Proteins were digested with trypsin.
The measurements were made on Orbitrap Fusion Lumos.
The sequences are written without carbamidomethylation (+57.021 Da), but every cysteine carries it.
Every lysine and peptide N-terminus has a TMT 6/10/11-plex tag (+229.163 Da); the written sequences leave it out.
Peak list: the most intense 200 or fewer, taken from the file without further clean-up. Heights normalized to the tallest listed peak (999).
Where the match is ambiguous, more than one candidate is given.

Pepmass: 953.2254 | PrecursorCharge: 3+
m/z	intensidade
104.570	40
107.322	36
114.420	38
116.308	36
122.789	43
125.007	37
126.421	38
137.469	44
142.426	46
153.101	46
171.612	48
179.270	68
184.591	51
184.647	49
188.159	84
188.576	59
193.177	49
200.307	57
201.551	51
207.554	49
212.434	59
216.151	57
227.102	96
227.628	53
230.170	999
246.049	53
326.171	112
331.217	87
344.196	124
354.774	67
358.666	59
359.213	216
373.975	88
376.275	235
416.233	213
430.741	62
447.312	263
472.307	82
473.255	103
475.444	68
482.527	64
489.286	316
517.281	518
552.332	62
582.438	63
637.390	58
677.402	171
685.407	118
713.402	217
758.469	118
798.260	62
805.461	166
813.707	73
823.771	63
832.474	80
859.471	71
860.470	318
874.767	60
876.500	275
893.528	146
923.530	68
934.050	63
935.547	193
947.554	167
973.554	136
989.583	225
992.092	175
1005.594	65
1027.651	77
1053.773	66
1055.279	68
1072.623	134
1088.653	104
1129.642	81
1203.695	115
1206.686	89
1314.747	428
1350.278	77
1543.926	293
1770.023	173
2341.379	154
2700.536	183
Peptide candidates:
#1 EGTPVFLVGGKPEVLAQTEAK | secure, 99%
PTMs: only the fixed ones
Molecular formula: C122[13C]12H220N27[15N]3O37
Error: -0.9 ppm
Explained intensity: 66%
Bonds covered: 16 of 20
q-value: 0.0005
Neutral mass: 2856.654 Da
Order not fixed by the main ion series: P4-V5, G10-K11, P12-E13, T18-E19
Marked peaks: 227.102 internal PE | 230.170 cleaved tag | 326.171 internal PEV | 331.217 a1 | 344.196 internal PVF | 359.213 b1 | 376.275 y1 | 416.233 b2 | 447.312 y2 | 472.307 internal GGK | 489.286 a3 | 517.281 b3 | 677.402 y4 | 685.407 a5 | 713.402 b5 | 805.461 y5 | 832.474 a6 | 859.471 y6-NH3 | 860.470 b6 | 876.500 y6 | 893.528 y13^2 | 934.050 y14-H2O^2 | 947.554 prec-NH3^3 | 973.554 b7 | 989.583 y7 | 1072.623 b8 | 1088.653 y8 | 1129.642 b9 | 1314.747 y10 | 1543.926 b11 | 1770.023 b13 | 2341.379 y18